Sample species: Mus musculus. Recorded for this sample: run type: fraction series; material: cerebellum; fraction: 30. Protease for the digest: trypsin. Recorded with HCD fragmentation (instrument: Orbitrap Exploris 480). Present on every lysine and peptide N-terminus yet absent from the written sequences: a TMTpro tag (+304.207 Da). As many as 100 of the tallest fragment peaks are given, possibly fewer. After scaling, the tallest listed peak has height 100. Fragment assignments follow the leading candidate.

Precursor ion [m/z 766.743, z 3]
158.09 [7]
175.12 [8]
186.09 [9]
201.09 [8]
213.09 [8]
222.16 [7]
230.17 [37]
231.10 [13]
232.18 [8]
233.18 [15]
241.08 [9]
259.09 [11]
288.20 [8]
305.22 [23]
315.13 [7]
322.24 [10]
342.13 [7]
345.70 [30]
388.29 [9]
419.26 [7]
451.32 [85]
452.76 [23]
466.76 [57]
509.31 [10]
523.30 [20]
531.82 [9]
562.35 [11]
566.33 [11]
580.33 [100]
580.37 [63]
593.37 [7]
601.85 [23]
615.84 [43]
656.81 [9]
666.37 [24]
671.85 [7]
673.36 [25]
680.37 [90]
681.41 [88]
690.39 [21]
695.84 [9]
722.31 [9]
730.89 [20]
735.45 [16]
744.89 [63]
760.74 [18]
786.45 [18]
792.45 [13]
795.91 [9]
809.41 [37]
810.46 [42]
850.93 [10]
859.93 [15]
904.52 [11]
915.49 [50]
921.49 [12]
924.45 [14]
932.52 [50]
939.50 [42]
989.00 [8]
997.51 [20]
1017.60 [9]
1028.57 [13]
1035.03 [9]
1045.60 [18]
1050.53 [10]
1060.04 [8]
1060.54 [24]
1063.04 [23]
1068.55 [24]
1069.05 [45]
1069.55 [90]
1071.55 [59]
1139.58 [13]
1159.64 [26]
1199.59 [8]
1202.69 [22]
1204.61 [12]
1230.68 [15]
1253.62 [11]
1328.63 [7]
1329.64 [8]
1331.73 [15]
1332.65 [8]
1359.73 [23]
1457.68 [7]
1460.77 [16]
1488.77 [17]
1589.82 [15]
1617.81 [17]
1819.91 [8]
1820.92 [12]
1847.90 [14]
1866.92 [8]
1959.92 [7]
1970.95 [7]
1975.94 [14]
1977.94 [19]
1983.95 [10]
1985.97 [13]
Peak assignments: 451.32 [y1 +K], 580.37 [y2 +E], 681.41 [y3 +T], 810.46 [y4 +E], 939.50 [y5 +E], 1068.55 [y6 +E], 1139.58 [y7 +A], 1253.62 [y8 +N], 419.26 [b1 +N], 690.39 [b3 +RD], 345.70 [b3^2], 932.52 [b5 +LE], 466.76 [b5^2], 1045.60 [b6 +I], 523.30 [b6^2], 1159.64 [b7 +N], 580.33 [b7^2], 1230.68 [b8 +A], 615.84 [b8^2], 1359.73 [b9 +E], 680.37 [b9^2], 1488.77 [b10 +E], 744.89 [b10^2], 1617.81 [b11 +E], 809.41 [b11^2], 859.93 [b12^2 +T], 1847.90 [b13 +E], 924.45 [b13^2], 562.35 [y2-18], 792.45 [y4-18], 921.49 [y5-18], 1050.53 [y6-18], 795.91 [y11-18^2], 673.36 [b3-17], 786.45 [b4-17], 915.49 [b5-17], 1028.57 [b6-17], 671.85 [b9-17^2], 850.93 [b12-18^2], 904.52 [a5], 1017.60 [a6], 1202.69 [a8], 1331.73 [a9], 1460.77 [a10], 1589.82 [a11], 1819.91 [a13], 760.74 [precursor-18^3], 158.09 [int. NA-28], 186.09 [int. NA], 201.09 [int. AE], 213.09 [int. ET-18], 231.10 [int. ET], 241.08 [int. EE-18], 259.09 [int. EE], 315.13 [int. NAE], 305.22 [whole tag], 1820.92 [a13 13C]
ID: NRDLEINAEEETEK (0.99)
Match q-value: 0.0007; Protein: Brain-specific ankyrin-G (ANK3, Q9WUD7); Position in protein: 11-24; Organism: Mus musculus; Observed mass: 2297.207 Da